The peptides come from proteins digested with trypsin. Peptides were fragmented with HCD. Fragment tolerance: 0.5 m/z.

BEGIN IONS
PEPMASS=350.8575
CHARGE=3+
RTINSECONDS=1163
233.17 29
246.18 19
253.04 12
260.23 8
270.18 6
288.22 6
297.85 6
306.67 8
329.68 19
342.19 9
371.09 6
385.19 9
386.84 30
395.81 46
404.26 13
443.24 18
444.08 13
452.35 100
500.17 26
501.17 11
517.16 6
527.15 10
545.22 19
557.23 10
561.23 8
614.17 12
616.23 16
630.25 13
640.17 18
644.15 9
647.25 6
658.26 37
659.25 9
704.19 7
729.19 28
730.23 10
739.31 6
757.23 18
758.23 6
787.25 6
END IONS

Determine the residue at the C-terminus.
K = lysine.

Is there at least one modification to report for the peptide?
None to report.

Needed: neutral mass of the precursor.
M = (m/z − 1.00728) × 3 = 1049.551 Da.

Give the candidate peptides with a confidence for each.
FIRDDGTVK - confident, 99%

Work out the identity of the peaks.
a2 at 233.17; y2 at 246.18; y5^2+ at 260.23; y7-H2O^2+ at 386.84; y7^2+ at 395.81; y4 at 404.26; y8^2+ at 452.35; b5 at 647.25; b6 at 704.19

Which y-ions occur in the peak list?
y2, y4, y5, y7 and y8.